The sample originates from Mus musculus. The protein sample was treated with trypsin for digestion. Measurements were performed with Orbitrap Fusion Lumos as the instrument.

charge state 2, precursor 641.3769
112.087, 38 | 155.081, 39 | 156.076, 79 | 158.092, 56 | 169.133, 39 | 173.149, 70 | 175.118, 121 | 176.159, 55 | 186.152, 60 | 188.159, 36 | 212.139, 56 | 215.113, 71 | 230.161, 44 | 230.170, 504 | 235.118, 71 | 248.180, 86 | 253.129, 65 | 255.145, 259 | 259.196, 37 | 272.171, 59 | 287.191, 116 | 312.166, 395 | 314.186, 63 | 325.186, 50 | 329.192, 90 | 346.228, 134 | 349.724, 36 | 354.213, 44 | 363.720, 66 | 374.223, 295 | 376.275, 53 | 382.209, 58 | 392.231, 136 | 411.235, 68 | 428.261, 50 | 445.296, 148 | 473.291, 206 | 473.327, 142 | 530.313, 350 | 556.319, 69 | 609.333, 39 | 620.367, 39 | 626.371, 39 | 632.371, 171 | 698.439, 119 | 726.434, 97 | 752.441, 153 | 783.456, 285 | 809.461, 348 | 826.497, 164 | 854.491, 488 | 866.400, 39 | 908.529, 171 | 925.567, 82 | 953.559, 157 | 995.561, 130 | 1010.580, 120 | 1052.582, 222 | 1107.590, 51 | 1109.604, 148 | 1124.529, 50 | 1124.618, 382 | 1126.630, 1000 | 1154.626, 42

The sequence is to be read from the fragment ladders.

Precursor (2+) at m/z 641.3769: neutral mass 1280.739 Da.

y series from the C-terminal end, starting value H2O + H+ (19.018):
y1 175.118: +156.100 = R
y2 272.171: +97.053 = P
y3 329.192: +57.021 = G
y4 428.261: +99.069 = V
y(n) 556.319: +128.058 = possibly Q, or A + G
y(n) 752.441: +196.122 = possibly P + V
y(n) 809.461: +57.020 = G
y(n) 908.529: +99.068 = V
y(n) 995.561: +87.032 = S
Difference between MH+ and the last y ion: 286.19 = G with the terminal +229.16

Stepping through the b ions from the N-terminus, beginning from a proton (1.007):
b1 287.191: +286.184 = G with the terminal +229.16
b2 374.223: +87.032 = S
b3 473.291: +99.068 = V
b4 530.313: +57.022 = G
b6 726.434: +196.121 = possibly P + V
b7 783.456: +57.022 = G
b8 854.491: +71.035 = A
b9 953.559: +99.068 = V
b10 1010.580: +57.021 = G
Remainder from the last b ion to MH+ minus water: 253.16 = possibly P + R

Partial sequence: [TMT6plex]-GSVG[196.121 Da]GAVGPR.

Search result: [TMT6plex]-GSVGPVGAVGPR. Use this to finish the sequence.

196.121 Da is PV, whose residues add up to 196.121.
Calculated mass 1280.740 Da; observed 1280.739 Da.

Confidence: 0.99
Fragment assignments:
m/z 175.118: y1+ +R
m/z 272.171: y2+ +P
m/z 329.192: y3+ +G
m/z 428.261: y4+ +V
m/z 556.319: y6+ +GA
m/z 752.441: y8+ +PV
m/z 809.461: y9+ +G
m/z 908.529: y10+ +V
m/z 995.561: y11+ +S
m/z 287.191: b1+ +[TMT6plex]-G
m/z 374.223: b2+ +S
m/z 473.291: b3+ +V
m/z 530.313: b4+ +G
m/z 726.434: b6+ +PV
m/z 783.456: b7+ +G
m/z 854.491: b8+ +A
m/z 953.559: b9+ +V
m/z 1010.580: b10+ +G
m/z 158.092: y1-NH3+
m/z 255.145: y2-NH3+
m/z 312.166: y3-NH3+
m/z 411.235: y4-NH3+
m/z 259.196: a1+
m/z 346.228: a2+
m/z 445.296: a3+
m/z 698.439: a6+
m/z 826.497: a8+
m/z 925.567: a9+
m/z 632.371: prec-H2O++
m/z 155.081: internal GP
m/z 325.186: internal PVGA
m/z 112.087: Imm-R-NH3
m/z 230.170: intact tag